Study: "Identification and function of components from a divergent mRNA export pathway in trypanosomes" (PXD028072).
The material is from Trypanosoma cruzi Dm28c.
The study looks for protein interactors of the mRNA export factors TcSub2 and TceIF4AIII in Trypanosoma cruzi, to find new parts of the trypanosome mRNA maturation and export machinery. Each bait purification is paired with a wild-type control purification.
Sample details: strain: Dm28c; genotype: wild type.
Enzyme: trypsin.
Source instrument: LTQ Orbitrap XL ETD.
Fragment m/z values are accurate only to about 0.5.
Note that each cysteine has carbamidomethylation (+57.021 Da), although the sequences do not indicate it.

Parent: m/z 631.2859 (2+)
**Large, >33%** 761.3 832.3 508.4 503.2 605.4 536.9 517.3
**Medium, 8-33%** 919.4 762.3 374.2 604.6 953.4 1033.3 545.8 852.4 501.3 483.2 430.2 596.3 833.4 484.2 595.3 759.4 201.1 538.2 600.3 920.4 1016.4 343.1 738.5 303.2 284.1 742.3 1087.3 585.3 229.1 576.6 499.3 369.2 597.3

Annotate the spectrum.
201.1  a2+
229.1  b2+
303.2  y2+
343.1  b3+
374.2  y3+
430.2  b4+
483.2  b5-H2O+
501.3  b5+
503.2  y4+
508.4  y9-H2O++
517.3  y9++
742.3  b7-NH3+
759.4  b7+
761.3  y6+
762.3  y6+ isotope
832.3  y7+
833.4  y7+ isotope
919.4  y8+
920.4  y8+ isotope
1016.4  y9-NH3+
1033.3  y9+
1087.3  b10+

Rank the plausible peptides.
DLNSAEEEAQR
Certainty: 99%

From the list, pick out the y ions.
y2, y3, y4, y6, y7, y8 and y9.